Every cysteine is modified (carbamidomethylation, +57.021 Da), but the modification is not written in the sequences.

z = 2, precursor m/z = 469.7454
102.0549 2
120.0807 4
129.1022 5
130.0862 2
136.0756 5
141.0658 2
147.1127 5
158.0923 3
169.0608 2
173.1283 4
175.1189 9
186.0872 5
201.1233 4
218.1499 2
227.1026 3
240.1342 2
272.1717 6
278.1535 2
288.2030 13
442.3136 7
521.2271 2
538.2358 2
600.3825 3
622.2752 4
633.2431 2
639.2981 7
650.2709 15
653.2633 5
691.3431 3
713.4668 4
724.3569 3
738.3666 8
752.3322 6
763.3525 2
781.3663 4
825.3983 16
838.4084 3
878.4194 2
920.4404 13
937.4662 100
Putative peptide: ISVYEEAK
Certainty: 0.99
Mods: none; Elemental formula: C42H67N9O15; Monoisotopic mass: 937.4757 Da; Precursor mass error: +0.6 ppm; Bond coverage: 5 of 7; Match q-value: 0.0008
Annotation: 102.0549 -> imm E, 129.1022 -> y1-H2O, 130.0862 -> y1-NH3, 136.0756 -> imm Y, 147.1127 -> y1, 173.1283 -> a2, 201.1233 -> b2, 218.1499 -> y2, 622.2752 -> y5-NH3, 639.2981 -> y5, 738.3666 -> y6, 825.3983 -> y7

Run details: The analysed material came from Nicotiana benthamiana. Conditions of this sample: material: leaf nuclear fractions and isolated Cajal bodies; extract: fluorescence-activated sorted nuclei and particles, crosslink reversed; method: label-free, Orbitrap Exploris 480, top20 HCD; pooled peak list. Digestion protease: trypsin. Fragments with a clear isotope pattern were recalculated as singly charged ions.